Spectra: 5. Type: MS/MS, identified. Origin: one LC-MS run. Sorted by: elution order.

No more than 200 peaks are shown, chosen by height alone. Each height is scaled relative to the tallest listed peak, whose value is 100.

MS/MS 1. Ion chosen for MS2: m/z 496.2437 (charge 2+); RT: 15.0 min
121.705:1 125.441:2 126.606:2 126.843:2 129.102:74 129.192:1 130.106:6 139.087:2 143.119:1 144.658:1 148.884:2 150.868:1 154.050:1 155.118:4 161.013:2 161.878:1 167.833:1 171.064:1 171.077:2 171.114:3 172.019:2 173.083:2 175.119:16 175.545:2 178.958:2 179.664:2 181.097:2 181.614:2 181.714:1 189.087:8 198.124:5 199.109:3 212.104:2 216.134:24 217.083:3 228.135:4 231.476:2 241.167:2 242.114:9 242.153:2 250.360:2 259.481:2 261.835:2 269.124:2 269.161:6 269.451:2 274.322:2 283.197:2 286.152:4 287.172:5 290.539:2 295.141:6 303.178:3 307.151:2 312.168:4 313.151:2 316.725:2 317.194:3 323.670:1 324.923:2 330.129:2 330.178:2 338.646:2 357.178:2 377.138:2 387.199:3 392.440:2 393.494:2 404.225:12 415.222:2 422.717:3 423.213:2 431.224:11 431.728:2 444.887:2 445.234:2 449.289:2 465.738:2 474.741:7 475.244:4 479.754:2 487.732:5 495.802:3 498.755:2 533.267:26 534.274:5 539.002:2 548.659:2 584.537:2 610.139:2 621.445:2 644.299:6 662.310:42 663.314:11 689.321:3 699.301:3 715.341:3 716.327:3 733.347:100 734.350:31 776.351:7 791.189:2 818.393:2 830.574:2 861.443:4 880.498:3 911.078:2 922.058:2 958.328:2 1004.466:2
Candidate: [+43.0058]-SKAEETQR (0.99)
Fragment ions:
175.119,y1+
242.114,b2-NH3+
286.152,y2-NH3+
303.178,y2+
312.168,b3-H2O+
313.151,b3-NH3+
330.129,int(AEE)
330.178,b3+
387.199,y3-NH3+
404.225,y3+
431.224,y7++
431.728,y7++ iso1
487.732,p-NH3++
533.267,y4+
534.274,y4+ iso1
644.299,y5-H2O+
662.310,y5+
663.314,y5+ iso1
715.341,y6-H2O+
716.327,y6-NH3+
733.347,y6+
734.350,y6+ iso1
861.443,y7+

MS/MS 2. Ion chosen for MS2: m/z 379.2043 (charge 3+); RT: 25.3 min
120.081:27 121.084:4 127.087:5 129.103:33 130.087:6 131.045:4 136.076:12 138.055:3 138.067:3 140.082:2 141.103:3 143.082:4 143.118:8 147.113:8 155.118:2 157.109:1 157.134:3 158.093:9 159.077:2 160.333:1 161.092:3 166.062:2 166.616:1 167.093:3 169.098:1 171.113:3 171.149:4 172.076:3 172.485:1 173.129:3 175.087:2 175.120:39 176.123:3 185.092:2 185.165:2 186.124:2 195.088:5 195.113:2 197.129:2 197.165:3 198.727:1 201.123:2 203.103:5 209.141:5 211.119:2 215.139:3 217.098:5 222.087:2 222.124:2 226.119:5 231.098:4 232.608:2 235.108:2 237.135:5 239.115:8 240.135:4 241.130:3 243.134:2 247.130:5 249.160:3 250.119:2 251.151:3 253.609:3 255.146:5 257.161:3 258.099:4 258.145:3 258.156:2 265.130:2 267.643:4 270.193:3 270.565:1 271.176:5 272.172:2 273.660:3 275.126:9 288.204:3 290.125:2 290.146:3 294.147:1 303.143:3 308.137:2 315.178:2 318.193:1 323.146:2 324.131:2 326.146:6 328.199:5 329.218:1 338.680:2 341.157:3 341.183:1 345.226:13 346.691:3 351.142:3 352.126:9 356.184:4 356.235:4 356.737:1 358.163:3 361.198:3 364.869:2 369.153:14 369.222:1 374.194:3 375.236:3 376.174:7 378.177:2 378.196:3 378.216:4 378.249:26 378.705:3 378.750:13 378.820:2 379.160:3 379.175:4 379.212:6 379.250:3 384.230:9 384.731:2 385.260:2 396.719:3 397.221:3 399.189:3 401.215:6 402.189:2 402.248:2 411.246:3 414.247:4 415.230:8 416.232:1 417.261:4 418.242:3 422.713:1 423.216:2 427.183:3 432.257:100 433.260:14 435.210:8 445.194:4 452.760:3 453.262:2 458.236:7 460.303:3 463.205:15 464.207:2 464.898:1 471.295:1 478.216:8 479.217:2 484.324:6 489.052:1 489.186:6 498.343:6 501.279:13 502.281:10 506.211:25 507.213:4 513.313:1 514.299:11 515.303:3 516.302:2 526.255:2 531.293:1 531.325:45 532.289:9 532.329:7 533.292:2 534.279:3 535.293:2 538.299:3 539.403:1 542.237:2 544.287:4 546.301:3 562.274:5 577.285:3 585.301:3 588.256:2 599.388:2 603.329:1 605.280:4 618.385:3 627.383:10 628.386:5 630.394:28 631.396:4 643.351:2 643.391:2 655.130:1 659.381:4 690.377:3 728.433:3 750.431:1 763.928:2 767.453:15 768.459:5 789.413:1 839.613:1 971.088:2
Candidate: [+43.0058]-STHHVVSGLR (0.99)
Fragment ions:
131.045,b1+
143.118,int(GL-CO)
157.109,y1-H2O+
158.093,y1-NH3+
171.113,int(GL)
175.120,y1+
176.123,y1+ iso1
209.141,int(HV-CO)
211.119,int(TH-CO)
237.135,int(HV)
239.115,int(TH)
240.135,int(SGL-H2O)
247.130,int(HH-CO)
253.609,b4++
257.161,y5-H2O++
258.145,int(SGL)
270.193,y2-H2O+
271.176,y2-NH3+
275.126,int(HH)
288.204,y2+
303.143,b5++
328.199,y3-NH3+
341.157,a3+
345.226,y3+
351.142,b3-H2O+
358.163,int(THH-H2O)
369.153,b3+
374.194,int(HHV)
376.174,int(THH)
384.230,y7++
384.731,y7++ iso1
414.247,y4-H2O+
415.230,y4-NH3+
416.232,y4-NH3+ iso1
432.257,y4+
433.260,y4+ iso1
452.760,y8++
453.262,y8++ iso1
478.216,a4+
479.217,a4+ iso1
506.211,b4+
507.213,b4+ iso1
513.313,y5-H2O+
514.299,y5-NH3+
515.303,y5-NH3+ iso1
516.302,y5-NH3+ iso2
531.325,y5+
532.329,y5+ iso1
577.285,a5+
605.280,b5+
630.394,y6+
631.396,y6+ iso1
750.431,y7-NH3+
767.453,y7+
768.459,y7+ iso1

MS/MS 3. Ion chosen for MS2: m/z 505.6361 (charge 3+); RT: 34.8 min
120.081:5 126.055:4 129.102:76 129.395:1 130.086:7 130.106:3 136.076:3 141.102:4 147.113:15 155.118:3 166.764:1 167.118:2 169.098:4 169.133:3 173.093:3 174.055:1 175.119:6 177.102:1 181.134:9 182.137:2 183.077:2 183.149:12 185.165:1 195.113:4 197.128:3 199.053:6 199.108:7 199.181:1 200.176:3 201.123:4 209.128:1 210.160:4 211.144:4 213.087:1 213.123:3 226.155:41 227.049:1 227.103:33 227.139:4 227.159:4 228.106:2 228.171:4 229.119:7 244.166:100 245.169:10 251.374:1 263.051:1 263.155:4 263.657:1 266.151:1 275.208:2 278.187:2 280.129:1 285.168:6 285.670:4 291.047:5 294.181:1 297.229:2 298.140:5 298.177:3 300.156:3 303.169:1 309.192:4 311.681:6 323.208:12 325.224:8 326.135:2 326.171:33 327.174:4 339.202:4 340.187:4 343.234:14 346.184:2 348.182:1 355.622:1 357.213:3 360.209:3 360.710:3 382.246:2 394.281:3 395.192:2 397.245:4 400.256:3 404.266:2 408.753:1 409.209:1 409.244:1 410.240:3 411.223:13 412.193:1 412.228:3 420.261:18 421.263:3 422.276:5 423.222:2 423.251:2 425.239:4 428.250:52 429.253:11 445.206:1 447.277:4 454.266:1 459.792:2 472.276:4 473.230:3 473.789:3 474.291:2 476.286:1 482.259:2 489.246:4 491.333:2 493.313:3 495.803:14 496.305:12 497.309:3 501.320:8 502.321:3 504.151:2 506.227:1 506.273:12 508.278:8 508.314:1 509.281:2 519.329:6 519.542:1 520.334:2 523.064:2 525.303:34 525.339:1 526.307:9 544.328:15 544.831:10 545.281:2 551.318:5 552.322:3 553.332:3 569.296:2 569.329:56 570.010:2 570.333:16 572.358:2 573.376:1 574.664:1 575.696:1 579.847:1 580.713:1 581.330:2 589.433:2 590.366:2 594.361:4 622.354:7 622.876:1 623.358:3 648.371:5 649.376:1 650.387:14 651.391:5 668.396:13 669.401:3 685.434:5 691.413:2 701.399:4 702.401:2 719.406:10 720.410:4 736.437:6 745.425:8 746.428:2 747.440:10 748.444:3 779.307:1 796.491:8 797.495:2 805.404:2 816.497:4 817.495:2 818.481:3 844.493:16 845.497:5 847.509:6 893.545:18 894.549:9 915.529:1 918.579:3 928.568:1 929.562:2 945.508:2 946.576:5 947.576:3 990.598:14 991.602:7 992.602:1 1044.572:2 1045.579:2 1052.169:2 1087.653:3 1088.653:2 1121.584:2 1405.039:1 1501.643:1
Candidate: KVEPPAPKVPEVPK (0.99)
Fragment ions:
129.102,y1-H2O+
130.086,y1-NH3+
130.106,y1-H2O+ iso1
147.113,y1+
200.176,a2+
210.160,b2-H2O+
211.144,b2-NH3+
226.155,y2-H2O+
227.139,y2-NH3+
228.171,b2+
244.166,y2+
245.169,y2+ iso1
266.151,int(PPA)
285.168,y5++
285.670,y5++ iso1
303.169,b6-NH3++
311.681,b6++
325.224,y3-H2O+
326.171,int(VEP)
327.174,int(VEP) iso1
339.202,b3-H2O+
340.187,b3-NH3+
343.234,y3+
357.213,b3+
360.209,b7++
360.710,b7++ iso1
395.192,int(EPPA)
422.276,int(PKVP)
423.222,int(VEPP)
425.239,int(VPEV)
447.277,y8++
454.266,b4+
472.276,y4+
473.789,b9++
474.291,b9++ iso1
493.313,int(PAPKV)
551.318,b5+
552.322,b5+ iso1
569.329,y5+
570.333,y5+ iso1
579.847,y11++
590.366,int(PPAPKV)
594.361,a6+
622.354,b6+
623.358,b6+ iso1
650.387,y6-H2O+
651.391,y6-H2O+ iso1
668.396,y6+
669.401,y6+ iso1
691.413,a7+
701.399,b7-H2O+
702.401,b7-H2O+ iso1
719.406,b7+
720.410,b7+ iso1
796.491,y7+
797.495,y7+ iso1
847.509,b8+
893.545,y8+
894.549,y8+ iso1
918.579,a9+
928.568,b9-H2O+
946.576,b9+
947.576,b9+ iso1

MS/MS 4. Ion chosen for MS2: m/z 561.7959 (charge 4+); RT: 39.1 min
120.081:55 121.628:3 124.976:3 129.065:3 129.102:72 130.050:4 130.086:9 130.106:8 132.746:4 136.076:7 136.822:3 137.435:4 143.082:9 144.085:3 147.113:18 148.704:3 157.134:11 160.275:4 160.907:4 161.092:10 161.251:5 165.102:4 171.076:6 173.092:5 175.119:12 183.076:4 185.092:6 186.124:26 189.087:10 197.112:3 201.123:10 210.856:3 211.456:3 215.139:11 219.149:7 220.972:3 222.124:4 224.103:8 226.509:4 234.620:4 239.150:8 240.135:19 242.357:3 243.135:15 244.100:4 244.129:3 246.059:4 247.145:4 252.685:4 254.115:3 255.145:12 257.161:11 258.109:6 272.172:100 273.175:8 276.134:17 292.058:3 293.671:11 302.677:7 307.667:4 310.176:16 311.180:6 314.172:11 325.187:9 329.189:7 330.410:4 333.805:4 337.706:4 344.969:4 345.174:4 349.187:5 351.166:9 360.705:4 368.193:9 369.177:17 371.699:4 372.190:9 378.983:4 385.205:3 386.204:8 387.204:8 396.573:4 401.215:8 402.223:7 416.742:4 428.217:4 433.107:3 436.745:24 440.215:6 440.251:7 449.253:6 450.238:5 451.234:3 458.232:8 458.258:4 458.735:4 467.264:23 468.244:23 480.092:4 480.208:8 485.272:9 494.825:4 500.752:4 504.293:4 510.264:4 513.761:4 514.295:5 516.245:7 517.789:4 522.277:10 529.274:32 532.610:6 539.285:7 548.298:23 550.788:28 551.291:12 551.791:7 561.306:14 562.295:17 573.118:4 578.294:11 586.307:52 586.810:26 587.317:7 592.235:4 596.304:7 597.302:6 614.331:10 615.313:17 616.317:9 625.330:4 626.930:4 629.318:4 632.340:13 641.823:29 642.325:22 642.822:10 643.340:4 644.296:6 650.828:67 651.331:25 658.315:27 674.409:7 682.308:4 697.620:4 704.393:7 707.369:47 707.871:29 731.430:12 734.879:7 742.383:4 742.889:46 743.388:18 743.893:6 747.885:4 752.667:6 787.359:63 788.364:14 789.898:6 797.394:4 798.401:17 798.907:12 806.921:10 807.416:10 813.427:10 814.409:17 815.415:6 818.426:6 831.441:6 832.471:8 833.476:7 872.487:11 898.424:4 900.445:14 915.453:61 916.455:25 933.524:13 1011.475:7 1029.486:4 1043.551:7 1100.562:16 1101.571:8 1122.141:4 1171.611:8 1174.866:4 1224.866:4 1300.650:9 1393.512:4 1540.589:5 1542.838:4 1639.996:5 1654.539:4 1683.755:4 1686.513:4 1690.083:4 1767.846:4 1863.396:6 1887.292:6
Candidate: QKEVFQALEAGKKEEQEPR (0.99)
Fragment ions:
120.081,b2-H2O++
129.065,int(AG)
175.119,y1+
185.092,b3-NH3++
186.124,int(GK)
215.139,int(LE-CO)
219.149,int(VF-CO)
239.150,b2-H2O+
240.135,b2-NH3+
243.135,int(LE)
247.145,int(VF)
255.145,y2-NH3+
257.161,b2+
258.109,int(EQ)
272.172,y2+
273.175,y2+ iso1
276.134,int(FQ)
307.667,b5-H2O++
314.172,int(ALE)
368.193,b3-H2O+
369.177,b3-NH3+
371.699,b6-H2O++
372.190,b6-NH3++
386.204,b3+
401.215,y3+
458.232,y7++
458.735,y7++ iso1
467.264,b4-H2O+
468.244,b4-NH3+
485.272,b4+
513.761,y8-NH3++
522.277,y8++
529.274,y4+
550.788,y9++
551.291,y9++ iso1
551.791,y9++ iso2
586.307,y10++
586.810,y10++ iso1
587.317,y10++ iso2
614.331,b5-H2O+
632.340,b5+
641.823,y11-H2O++
642.325,y11-H2O++ iso1
642.822,y11-H2O++ iso2
650.828,y11++
651.331,y11++ iso1
658.315,y5+
707.369,y12++
707.871,y12++ iso1
742.383,b6-H2O+
742.889,y13++
743.388,y13++ iso1
743.893,y13++ iso2
787.359,y6+
788.364,y6+ iso1
798.401,y14-NH3++
798.907,y14-NH3++ iso1
806.921,y14++
807.416,y14++ iso1
813.427,b7-H2O+
814.409,b7-NH3+
815.415,b7-NH3+ iso1
831.441,b7+
898.424,y7-NH3+
915.453,y7+
916.455,y7+ iso1
1043.551,y8+
1100.562,y9+
1101.571,y9+ iso1
1171.611,y10+
1300.650,y11+

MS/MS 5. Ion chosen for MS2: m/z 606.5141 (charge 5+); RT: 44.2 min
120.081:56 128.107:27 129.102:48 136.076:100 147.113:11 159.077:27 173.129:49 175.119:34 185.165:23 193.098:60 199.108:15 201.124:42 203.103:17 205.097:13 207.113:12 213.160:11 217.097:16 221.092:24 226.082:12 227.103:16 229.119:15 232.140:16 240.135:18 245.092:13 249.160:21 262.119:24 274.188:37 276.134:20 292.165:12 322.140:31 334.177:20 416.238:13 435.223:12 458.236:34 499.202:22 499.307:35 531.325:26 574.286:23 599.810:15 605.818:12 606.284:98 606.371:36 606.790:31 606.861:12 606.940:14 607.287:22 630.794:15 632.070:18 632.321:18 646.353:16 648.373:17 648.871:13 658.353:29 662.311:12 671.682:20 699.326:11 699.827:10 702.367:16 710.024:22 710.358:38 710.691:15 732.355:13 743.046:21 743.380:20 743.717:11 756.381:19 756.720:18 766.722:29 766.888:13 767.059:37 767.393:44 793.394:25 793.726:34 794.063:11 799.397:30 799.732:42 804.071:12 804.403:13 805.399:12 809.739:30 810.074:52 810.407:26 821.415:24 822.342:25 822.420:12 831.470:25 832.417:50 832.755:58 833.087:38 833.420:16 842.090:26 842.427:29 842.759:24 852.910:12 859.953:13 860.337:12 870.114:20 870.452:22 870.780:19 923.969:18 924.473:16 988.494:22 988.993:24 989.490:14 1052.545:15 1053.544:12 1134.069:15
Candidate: VTGYIVEYKEEGKEEWEKGKDKEVR (0.99)
Fragment ions:
136.076,immonium Y
173.129,a2+
175.119,y1+
201.124,b2+
240.135,b3-H2O+
274.188,y2+
322.140,int(TGY)
334.177,int(GYI)
416.238,y7++
435.223,int(TGYI)
531.325,y4+
646.353,y5+
702.367,y11++
756.381,y18+++
756.720,y18+++ iso1
766.888,y12++
799.397,y19+++
799.732,y19+++ iso1
831.470,y7+
832.417,y20+++
832.755,y20+++ iso1
833.087,y20+++ iso2
833.420,y20+++ iso3
870.114,y21+++
870.452,y21+++ iso1
870.780,y21+++ iso2
923.969,y15++
924.473,y15++ iso1
988.494,y16++
988.993,y16++ iso1
989.490,y16++ iso2
1052.545,y17++
1134.069,y18++

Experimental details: The sample derives from Homo sapiens. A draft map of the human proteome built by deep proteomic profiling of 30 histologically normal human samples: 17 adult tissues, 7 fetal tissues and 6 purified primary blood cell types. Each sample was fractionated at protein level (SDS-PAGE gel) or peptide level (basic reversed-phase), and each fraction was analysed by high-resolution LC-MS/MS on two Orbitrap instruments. enzyme=trypsin. The method of fragmentation was HCD.